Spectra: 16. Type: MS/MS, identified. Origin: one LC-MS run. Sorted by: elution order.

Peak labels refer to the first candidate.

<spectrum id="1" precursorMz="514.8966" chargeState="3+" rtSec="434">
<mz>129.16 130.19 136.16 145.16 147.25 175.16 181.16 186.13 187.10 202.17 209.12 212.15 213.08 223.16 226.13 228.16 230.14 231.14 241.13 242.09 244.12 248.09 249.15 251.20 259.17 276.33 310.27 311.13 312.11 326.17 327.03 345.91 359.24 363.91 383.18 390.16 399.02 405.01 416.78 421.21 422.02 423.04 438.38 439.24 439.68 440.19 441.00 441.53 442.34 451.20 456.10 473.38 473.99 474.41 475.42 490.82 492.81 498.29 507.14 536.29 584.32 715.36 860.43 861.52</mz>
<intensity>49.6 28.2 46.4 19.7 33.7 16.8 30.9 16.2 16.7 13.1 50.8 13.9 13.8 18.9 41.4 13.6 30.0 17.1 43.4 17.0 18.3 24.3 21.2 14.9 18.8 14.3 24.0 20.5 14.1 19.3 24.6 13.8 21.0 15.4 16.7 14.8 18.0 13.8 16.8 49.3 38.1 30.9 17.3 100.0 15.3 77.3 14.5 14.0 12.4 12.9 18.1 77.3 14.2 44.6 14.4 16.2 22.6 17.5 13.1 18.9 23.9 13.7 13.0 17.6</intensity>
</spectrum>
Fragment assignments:
439.24 → b4
473.38 → y4
209.12 → b2
129.16 → y1-H2O
421.21 → b4-H2O
147.25 → y1
181.16 → a2
248.09 → y2
310.27 → b3
584.32 → b10++ or y5-H2O
359.24 → y3-NH3
536.29 → b5
860.43 → y7
Candidate sequences:
1) HATEPM[Oxidation]EEEPQTK, almost certain
Molecular formula: C63H99N17O26S | Calculated mass: 1541.6668 Da | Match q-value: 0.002 | Organism: Apis mellifera | Stretches of unproven order: H1-A2, P10-Q11

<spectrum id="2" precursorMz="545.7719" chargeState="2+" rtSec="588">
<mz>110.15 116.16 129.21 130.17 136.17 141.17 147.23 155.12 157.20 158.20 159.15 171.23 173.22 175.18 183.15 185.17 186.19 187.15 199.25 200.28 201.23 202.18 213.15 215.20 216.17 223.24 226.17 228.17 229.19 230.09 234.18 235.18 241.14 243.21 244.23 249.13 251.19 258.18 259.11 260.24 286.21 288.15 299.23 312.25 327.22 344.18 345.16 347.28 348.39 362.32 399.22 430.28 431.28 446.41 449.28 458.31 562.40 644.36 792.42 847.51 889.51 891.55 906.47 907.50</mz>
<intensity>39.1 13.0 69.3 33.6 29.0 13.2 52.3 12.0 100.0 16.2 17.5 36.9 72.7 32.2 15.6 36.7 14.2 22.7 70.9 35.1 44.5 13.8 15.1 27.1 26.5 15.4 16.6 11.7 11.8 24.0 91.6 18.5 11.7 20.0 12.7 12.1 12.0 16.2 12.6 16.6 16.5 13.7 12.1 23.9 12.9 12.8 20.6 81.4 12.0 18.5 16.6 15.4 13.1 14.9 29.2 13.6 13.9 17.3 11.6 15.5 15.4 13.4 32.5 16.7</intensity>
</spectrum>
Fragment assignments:
157.20 → a2
129.21 → y1-H2O
147.23 → y1
185.17 → b2
906.47 → y8
449.28 → y4
362.32 → y3
907.50 → y8 iso1
258.18 → y2-NH3
562.40 → y5
299.23 → b3
792.42 → y7
Candidate sequences:
1) ALNDDISSQK, almost certain
Molecular formula: C44H75N13O19 | Calculated mass: 1089.5302 Da | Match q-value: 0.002 | Organism: Apis mellifera | Stretches of unproven order: A1-L2, S8-Q9

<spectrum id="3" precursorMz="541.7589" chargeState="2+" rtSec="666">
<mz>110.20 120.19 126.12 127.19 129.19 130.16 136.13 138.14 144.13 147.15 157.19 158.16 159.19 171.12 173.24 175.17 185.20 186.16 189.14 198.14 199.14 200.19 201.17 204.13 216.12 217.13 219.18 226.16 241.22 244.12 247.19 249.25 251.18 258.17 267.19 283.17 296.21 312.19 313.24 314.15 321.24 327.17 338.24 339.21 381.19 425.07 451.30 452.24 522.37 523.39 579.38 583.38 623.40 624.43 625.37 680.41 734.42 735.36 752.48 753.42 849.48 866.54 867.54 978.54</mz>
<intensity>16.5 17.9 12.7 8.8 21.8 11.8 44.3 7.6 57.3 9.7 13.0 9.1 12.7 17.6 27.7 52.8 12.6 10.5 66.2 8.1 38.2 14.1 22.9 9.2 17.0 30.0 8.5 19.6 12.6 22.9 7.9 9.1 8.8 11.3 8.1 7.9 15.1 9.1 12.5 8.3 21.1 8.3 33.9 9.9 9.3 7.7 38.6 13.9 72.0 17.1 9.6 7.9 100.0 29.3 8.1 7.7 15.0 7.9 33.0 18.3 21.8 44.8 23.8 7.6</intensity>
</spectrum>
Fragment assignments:
623.40 → y5
522.37 → y4
189.14 → a2
175.17 → y1
866.54 → y7
136.13 → imm. Y
451.30 → y3
199.14 → b2-H2O
338.24 → y2
752.48 → y6
217.13 → b2
624.43 → y5 iso1
867.54 → y7 iso1
849.48 → y7-NH3
321.24 → y2-NH3
753.42 → y6 iso1
523.39 → y4 iso1
734.42 → y6-H2O
452.24 → y3 iso1
157.19 → y1-H2O
313.24 → b3-H2O
312.19 → y5++
Candidate sequences:
1) DTNETALYR, almost certain
Molecular formula: C45H71N13O18 | Calculated mass: 1081.5040 Da | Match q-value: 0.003 | Organism: Apis mellifera | Stretches of unproven order: D1-T2

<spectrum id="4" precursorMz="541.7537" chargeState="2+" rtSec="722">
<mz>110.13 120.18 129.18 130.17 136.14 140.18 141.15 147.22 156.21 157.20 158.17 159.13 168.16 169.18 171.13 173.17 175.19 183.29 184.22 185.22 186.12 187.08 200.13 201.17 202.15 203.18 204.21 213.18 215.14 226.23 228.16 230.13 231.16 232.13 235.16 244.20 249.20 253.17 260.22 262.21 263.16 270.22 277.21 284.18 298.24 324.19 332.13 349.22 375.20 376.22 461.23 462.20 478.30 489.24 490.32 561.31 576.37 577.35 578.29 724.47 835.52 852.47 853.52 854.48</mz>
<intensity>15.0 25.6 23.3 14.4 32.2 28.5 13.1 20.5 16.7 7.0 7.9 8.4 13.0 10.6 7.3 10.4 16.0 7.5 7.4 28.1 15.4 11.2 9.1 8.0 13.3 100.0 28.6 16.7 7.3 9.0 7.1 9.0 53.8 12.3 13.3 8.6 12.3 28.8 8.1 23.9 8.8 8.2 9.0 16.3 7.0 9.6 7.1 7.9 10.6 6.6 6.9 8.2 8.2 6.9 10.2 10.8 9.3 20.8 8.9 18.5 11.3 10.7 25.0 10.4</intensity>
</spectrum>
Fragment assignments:
203.18 → a2
231.16 → b2
120.18 → imm. F
262.21 → y2
129.18 → y1-H2O
147.22 → y1
213.18 → b2-H2O
852.47 → y7
375.20 → y3
576.37 → y5
244.20 → y2-H2O
332.13 → a3
Candidate sequences:
1) TEEFSNIDK, almost certain
Molecular formula: C46H71N11O19 | Calculated mass: 1081.4928 Da | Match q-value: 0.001 | Organism: Apis mellifera | Stretches of unproven order: T1-E2, E3-F4, S5-N6

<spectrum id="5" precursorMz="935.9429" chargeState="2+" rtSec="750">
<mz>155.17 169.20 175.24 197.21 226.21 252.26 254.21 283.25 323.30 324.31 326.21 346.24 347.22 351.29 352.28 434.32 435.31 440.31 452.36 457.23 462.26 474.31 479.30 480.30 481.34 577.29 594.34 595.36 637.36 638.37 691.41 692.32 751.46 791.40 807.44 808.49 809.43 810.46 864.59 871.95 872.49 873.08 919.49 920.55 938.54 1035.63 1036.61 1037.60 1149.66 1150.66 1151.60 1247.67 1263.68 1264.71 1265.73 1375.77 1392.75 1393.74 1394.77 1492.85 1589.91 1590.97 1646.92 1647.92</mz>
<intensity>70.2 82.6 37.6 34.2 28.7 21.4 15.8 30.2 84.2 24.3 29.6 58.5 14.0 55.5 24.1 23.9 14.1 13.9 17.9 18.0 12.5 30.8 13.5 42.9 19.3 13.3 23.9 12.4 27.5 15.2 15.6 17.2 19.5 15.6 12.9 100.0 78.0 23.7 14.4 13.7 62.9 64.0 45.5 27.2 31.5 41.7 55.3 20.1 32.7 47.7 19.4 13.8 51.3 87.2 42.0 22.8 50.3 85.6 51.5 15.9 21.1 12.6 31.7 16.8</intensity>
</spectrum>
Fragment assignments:
808.49 → y7
346.24 → y3
1263.68 → y11
1392.75 → y12
919.49 → y8-NH3
1035.63 → y9
175.24 → y1
1149.66 → y10
474.31 → y4
283.25 → b4
226.21 → b3
637.36 → y5
920.55 → y8-NH3 iso1
1375.77 → y12-NH3
751.46 → y6
457.23 → y4-NH3
791.40 → y7-NH3
638.37 → y5 iso1
871.95 → y16++
479.30 → b6
Candidate sequences:
1) GAPGPVENNVQGNYQGNR, almost certain
Molecular formula: C77H119N27O28 | Calculated mass: 1869.8718 Da | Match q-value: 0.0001 | Organism: Apis mellifera | Stretches of unproven order: G1-A2, P5-V6, V10-Q11, G16-N17

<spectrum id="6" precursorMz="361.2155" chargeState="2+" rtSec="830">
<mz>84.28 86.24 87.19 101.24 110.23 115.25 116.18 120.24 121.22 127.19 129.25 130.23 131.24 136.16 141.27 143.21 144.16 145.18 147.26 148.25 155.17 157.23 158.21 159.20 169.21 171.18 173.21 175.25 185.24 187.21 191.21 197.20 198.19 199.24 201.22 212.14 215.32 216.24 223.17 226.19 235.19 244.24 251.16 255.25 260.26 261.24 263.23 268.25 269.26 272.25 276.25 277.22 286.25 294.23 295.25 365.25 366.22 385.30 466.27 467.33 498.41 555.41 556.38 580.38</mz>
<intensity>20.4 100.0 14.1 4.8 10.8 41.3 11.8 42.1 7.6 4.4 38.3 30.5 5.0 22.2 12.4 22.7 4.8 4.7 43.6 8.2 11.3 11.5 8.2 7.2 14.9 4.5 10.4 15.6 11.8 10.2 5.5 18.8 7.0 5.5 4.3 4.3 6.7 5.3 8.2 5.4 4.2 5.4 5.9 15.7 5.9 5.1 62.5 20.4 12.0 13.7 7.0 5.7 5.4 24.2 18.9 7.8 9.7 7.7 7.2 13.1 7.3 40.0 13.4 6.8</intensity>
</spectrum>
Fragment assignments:
86.24 → imm. L/I
147.26 → y1
120.24 → imm. F
115.25 → a2
129.25 → y1-H2O
294.23 → y2
143.21 → b2
365.25 → y3
466.27 → y4
276.25 → y2-H2O
Candidate sequences:
1) AALTAFK, highly likely
Molecular formula: C34H56N8O9 | Calculated mass: 720.4170 Da | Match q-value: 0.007 | Organism: Apis mellifera | Stretches of unproven order: none

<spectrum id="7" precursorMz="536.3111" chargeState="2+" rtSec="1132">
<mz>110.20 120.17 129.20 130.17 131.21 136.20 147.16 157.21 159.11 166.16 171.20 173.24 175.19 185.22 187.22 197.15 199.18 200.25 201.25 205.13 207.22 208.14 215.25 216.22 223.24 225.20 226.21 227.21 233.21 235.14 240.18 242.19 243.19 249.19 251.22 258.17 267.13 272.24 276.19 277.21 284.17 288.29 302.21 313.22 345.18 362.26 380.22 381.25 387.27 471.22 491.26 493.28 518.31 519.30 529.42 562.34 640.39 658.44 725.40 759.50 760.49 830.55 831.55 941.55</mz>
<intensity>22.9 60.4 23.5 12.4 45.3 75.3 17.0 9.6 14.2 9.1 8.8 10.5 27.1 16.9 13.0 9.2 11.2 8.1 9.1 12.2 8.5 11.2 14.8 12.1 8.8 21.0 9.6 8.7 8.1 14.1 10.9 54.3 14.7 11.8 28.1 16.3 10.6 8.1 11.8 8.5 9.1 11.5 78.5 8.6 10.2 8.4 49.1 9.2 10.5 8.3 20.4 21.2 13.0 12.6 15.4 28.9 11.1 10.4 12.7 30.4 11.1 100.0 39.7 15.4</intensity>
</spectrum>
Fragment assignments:
830.55 → y7
242.19 → b2
380.22 → y6++
831.55 → y7 iso1
759.50 → y6
175.19 → y1
225.20 → b2-NH3
941.55 → y8-NH3
529.42 → y4
288.29 → y2
760.49 → y6 iso1
640.39 → y5-H2O
658.44 → y5
157.21 → y1-H2O
313.22 → b3
Candidate sequences:
1) LQATEQILR, almost certain
Molecular formula: C46H82N14O15 | Calculated mass: 1070.6084 Da | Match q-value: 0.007 | Organism: Apis mellifera | Stretches of unproven order: L1-Q2, Q6-I7

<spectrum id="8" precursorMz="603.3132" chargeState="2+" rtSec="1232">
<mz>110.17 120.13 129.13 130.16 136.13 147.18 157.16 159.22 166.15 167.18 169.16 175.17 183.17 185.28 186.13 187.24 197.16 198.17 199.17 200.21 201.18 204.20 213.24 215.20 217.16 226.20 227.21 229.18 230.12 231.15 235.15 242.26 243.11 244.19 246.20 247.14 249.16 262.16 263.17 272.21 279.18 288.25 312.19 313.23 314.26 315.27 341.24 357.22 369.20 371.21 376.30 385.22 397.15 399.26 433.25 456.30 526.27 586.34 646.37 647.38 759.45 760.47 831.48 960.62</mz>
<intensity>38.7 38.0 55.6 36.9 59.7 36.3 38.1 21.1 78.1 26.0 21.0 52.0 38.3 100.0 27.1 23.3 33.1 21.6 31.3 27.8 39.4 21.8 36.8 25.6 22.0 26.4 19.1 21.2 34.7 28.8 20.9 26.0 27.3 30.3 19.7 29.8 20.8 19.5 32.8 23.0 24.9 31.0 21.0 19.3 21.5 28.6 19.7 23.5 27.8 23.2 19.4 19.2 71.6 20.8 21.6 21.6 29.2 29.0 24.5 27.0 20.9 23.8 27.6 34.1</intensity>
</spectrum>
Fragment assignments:
175.17 → y1
157.16 → y1-H2O
288.25 → y2
247.14 → b2
647.38 → b6
646.37 → y6
229.18 → b2-H2O
759.45 → y7
399.26 → y3-H2O
376.30 → b3
Candidate sequences:
1) VM[Oxidation]EALSAAELR, highly likely
2) LSAAM[Oxidation]AGVNEVK, less likely
Molecular formula: C50H88N14O18S | Calculated mass: 1204.6122 Da | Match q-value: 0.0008 | Organism: Apis mellifera | Stretches of unproven order: V1-M2, A7-E9

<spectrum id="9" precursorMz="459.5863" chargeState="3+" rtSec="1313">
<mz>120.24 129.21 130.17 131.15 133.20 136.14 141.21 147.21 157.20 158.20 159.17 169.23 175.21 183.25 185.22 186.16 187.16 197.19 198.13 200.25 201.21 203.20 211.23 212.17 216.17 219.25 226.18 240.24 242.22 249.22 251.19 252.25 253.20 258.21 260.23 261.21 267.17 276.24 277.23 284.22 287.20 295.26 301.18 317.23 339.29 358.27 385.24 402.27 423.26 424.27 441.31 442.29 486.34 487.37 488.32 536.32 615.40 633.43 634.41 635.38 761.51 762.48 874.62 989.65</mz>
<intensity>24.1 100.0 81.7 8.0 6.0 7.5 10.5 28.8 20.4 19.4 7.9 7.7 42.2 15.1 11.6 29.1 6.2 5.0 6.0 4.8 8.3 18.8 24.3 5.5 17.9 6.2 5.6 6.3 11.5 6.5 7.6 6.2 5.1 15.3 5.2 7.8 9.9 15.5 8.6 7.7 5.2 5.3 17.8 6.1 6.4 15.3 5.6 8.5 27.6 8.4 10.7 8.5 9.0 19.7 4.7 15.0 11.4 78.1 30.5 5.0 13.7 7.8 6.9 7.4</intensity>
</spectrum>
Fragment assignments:
129.21 → y1-H2O
633.43 → y5
175.21 → a2
634.41 → y5 iso1
147.21 → y1
423.26 → y3
120.24 → imm. F
203.20 → b2
276.24 → y2
258.21 → y2-H2O
536.32 → y4
761.51 → y6
185.22 → b2-H2O
615.40 → y5-H2O
486.34 → y8-H2O++ or b5-NH3
424.27 → y3 iso1
762.48 → y6 iso1
989.65 → y8
874.62 → y7
317.23 → b3
Candidate sequences:
1) TTNADIKPLFEK, almost certain
Molecular formula: C62H101N15O20 | Calculated mass: 1375.7347 Da | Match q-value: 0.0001 | Organism: Apis mellifera | Stretches of unproven order: none

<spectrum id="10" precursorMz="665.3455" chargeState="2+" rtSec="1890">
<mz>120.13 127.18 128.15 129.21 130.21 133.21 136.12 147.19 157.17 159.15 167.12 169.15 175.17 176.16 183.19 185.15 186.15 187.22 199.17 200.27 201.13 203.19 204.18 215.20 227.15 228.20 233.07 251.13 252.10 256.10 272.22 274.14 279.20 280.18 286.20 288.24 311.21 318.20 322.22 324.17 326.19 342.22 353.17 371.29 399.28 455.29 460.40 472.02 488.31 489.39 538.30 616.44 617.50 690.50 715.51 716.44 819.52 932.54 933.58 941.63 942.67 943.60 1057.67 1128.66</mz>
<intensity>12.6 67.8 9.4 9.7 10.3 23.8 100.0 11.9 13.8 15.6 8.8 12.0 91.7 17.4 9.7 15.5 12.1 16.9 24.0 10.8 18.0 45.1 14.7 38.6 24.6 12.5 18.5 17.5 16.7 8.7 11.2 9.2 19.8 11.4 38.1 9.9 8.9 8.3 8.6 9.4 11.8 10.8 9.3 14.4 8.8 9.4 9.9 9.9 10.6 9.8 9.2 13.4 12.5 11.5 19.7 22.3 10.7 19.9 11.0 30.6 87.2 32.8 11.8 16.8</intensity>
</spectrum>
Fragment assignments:
175.17 → y1 or a2
203.19 → b2
941.63 → y8
715.51 → y6
185.15 → b2-H2O
371.29 → b4-H2O
157.17 → y1-H2O
616.44 → y5
488.31 → y4
288.24 → y2
274.14 → b3
256.10 → b3-H2O
Candidate sequences:
1) AMADPEVQSILR, almost certain
Molecular formula: C56H96N16O19S | Calculated mass: 1328.6758 Da | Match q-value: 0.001 | Organism: Apis mellifera | Stretches of unproven order: A1-M2, P5-E6, S9-I10, L11-R12

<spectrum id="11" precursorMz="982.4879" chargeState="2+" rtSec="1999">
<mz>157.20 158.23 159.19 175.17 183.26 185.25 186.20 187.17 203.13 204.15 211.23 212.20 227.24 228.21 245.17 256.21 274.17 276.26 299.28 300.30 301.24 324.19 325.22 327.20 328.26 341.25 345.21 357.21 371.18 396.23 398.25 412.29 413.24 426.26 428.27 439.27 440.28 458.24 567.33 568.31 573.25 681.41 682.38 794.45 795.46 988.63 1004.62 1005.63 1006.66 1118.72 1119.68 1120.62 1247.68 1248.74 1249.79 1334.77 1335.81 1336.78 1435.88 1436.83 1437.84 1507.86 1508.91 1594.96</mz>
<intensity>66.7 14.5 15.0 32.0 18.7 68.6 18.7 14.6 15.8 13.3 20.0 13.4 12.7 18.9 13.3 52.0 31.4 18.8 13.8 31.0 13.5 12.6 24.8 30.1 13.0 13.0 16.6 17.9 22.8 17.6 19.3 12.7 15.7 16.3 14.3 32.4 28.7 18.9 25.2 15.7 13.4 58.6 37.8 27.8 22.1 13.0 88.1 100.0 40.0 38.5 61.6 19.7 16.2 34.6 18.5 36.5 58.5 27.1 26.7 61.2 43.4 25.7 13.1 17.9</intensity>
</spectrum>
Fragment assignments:
1004.62 → y8
185.25 → b2
157.20 → a2
681.41 → y5
256.21 → b3
1118.72 → y9
1334.77 → y11
439.27 → y3
175.17 → y1
794.45 → y6
1435.88 → y12
1507.86 → b15-H2O
567.33 → y4
371.18 → b4
458.24 → b5
228.21 → a3
276.26 → y2
1247.68 → y10
1508.91 → b15-H2O iso1
Candidate sequences:
1) ALADSATSENPLLNQYTR, almost certain
Molecular formula: C83H134N24O31 | Calculated mass: 1962.9647 Da | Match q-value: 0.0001 | Organism: Apis mellifera | Stretches of unproven order: A1-L2, P11-L12

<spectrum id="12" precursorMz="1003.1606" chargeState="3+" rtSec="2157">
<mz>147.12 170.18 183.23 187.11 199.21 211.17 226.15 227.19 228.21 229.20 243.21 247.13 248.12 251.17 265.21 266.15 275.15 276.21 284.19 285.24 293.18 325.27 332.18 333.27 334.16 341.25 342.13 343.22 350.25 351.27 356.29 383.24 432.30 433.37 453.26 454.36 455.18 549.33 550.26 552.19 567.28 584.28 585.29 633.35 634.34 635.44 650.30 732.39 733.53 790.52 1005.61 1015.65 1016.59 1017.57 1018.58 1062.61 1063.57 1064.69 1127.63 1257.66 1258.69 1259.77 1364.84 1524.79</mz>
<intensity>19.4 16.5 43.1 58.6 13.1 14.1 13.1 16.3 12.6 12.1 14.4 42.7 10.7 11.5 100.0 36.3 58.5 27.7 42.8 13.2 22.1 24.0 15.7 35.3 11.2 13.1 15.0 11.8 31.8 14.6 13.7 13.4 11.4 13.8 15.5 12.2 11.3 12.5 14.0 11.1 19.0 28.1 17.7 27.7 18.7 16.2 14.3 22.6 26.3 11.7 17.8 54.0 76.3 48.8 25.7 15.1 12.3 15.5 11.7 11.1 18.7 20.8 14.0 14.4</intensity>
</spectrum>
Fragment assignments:
265.21 → a2
275.15 → b2-H2O
1015.65 → y9
333.27 → y3
350.25 → b3
293.18 → b2
147.12 → y1
332.18 → b3-H2O
432.30 → y4
1257.66 → y11
Candidate sequences:
1) EYGEPADVLHVTTQPINQPENNEVSVK, highly likely
Molecular formula: C130H203N35O47 | Calculated mass: 3006.4571 Da | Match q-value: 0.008 | Organism: Apis mellifera | Stretches of unproven order: E1-Y2, E4-I16, N17-Q18, P19-E23, S25-V26

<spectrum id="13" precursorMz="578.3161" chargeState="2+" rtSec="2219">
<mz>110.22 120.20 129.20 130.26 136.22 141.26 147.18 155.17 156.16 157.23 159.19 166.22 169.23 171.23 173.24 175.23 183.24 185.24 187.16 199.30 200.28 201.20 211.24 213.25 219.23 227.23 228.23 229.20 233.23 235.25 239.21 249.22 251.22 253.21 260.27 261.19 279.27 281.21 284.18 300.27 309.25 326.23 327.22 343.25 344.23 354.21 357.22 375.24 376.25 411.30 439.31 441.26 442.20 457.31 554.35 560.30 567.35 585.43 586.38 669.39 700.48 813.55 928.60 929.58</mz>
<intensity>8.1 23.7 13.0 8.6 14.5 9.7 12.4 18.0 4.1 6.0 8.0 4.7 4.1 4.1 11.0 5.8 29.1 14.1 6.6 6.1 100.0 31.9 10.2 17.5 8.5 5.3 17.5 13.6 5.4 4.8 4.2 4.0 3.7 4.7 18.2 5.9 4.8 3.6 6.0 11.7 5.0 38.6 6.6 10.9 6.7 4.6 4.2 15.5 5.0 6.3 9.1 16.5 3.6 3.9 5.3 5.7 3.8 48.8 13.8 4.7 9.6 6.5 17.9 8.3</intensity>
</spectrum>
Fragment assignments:
200.28 → a2
585.43 → y5
326.23 → b3-NH3
260.27 → y2
928.60 → y8
228.23 → b2
375.24 → y3
586.38 → y5 iso1
129.20 → y1-H2O
147.18 → y1
343.25 → b3
211.24 → b2-NH3
700.48 → y6
439.31 → b4-NH3
929.58 → y8 iso1
813.55 → y7
554.35 → b5-NH3
376.25 → y3 iso1
357.22 → y3-H2O
567.35 → y5-H2O
Candidate sequences:
1) NIDIDPIDLK, almost certain
Molecular formula: C51H86N12O18 | Calculated mass: 1154.6183 Da | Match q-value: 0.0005 | Organism: Apis mellifera | Stretches of unproven order: N1-I2, P6-I7

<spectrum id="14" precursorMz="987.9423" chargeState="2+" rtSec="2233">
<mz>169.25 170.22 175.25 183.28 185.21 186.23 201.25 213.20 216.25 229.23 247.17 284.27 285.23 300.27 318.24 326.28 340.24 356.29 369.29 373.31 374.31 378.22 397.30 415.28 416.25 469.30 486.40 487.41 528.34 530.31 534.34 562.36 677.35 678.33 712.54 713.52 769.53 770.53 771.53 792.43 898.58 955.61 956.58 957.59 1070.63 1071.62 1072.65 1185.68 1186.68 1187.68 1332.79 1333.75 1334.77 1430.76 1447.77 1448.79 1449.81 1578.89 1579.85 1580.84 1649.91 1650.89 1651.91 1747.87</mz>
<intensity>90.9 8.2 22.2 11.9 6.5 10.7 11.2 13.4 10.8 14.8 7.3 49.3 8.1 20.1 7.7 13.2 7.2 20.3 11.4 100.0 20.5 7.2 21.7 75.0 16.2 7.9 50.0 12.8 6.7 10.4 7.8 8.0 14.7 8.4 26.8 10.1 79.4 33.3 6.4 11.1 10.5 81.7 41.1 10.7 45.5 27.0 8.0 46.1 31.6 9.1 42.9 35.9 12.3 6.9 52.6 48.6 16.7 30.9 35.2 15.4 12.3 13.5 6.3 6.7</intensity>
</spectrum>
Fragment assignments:
373.31 → y3
955.61 → y9
769.53 → y7
1447.77 → y13
486.40 → y4
1448.79 → y13 iso1
1185.68 → y11
1070.63 → y10
1332.79 → y12
956.58 → y9 iso1
1333.75 → y12 iso1
1579.85 → y14 iso1
770.53 → y7 iso1
1186.68 → y11 iso1
1578.89 → y14
1071.62 → y10 iso1
712.54 → y6
175.25 → y1
397.30 → b4
374.31 → y3 iso1
356.29 → y3-NH3
229.23 → b2
1650.89 → y15 iso1
326.28 → b3
487.41 → y4 iso1
1649.91 → y15
369.29 → a4
201.25 → a2
898.58 → y8
713.52 → y6 iso1
1430.76 → y13-NH3
528.34 → b5
Candidate sequences:
1) IDPAMDFDDGEGPELPTR, almost certain
Molecular formula: C84H127N21O32S | Calculated mass: 1973.8677 Da | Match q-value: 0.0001 | Organism: Apis mellifera | Stretches of unproven order: I1-D2, P13-E14, P16-T17

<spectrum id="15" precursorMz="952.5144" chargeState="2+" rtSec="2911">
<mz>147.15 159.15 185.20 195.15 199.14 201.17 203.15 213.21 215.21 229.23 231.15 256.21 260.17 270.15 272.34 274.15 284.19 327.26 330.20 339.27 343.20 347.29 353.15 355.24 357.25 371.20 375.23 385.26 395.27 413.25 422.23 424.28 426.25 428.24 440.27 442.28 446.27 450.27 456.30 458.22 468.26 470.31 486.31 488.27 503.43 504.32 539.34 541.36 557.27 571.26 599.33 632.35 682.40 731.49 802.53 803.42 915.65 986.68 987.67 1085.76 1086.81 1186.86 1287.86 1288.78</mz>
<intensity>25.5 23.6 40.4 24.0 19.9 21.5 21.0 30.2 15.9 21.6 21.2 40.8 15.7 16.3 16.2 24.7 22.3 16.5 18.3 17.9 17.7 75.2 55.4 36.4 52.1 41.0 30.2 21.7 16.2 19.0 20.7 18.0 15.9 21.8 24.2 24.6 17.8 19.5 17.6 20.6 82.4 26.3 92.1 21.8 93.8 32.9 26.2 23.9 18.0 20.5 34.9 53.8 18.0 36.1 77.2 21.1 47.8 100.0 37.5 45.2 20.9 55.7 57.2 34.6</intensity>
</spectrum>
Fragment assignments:
986.68 → y10
503.43 → y5
486.31 → b5-H2O
802.53 → y8
347.29 → y3
1287.86 → y13
1186.86 → y12
632.35 → y6
915.65 → y9
1085.76 → y11
371.20 → b4-H2O
987.67 → y10 iso1
731.49 → y7
599.33 → b6-H2O
1288.78 → y13 iso1
213.21 → b2-H2O
147.15 → y1
231.15 → b2
803.42 → y8 iso1
203.15 → a2
1086.81 → y11 iso1
330.20 → y3-NH3
446.27 → y4
270.15 → b3-H2O
260.17 → a3
Candidate sequences:
1) ETGTDLTTVAIAVEGVSLK, almost certain
Molecular formula: C82H142N20O31 | Calculated mass: 1903.0150 Da | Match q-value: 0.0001 | Organism: Apis mellifera | Stretches of unproven order: E1-T2, G3-L6, S17-L18

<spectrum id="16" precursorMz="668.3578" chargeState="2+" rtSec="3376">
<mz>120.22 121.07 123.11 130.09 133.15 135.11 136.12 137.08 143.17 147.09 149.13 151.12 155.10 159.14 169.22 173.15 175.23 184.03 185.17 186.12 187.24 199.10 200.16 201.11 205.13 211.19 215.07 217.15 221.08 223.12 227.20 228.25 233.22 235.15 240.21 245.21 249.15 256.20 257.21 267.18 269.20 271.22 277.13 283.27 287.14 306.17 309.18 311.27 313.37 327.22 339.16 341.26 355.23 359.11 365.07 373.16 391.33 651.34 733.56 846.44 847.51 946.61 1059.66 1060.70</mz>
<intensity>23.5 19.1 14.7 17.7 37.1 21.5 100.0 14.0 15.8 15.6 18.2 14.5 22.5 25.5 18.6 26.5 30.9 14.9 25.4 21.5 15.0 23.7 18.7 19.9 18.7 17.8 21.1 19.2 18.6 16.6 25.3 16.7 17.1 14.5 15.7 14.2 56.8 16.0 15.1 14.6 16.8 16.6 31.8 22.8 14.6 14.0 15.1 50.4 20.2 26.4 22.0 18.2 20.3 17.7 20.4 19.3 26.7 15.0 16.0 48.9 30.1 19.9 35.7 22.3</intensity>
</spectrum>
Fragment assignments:
249.15 → a2
846.44 → y7
1059.66 → y9
277.13 → b2
175.23 → y1
847.51 → y7 iso1
391.33 → b3
1060.70 → y9 iso1
373.16 → b3-H2O
733.56 → y6
306.17 → y2
Candidate sequences:
1) YLNVINALEMR, almost certain
Molecular formula: C59H98N16O17S | Calculated mass: 1334.7017 Da | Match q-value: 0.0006 | Organism: Apis mellifera | Stretches of unproven order: Y1-L2, N6-E9

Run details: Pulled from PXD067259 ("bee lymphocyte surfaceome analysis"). The sample analysed here came from Apis mellifera. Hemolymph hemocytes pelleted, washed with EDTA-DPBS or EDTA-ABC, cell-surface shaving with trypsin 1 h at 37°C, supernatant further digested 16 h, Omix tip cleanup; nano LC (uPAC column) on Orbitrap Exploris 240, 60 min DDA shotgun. Sample details: material: hemocytes; extract: cell-surface tryptic shaving peptides. Digestion was done with trypsin. Peptides were fragmented with HCD and the spectra were recorded on Orbitrap Exploris 240. MS2 resolution: low (0.5 m/z tolerance).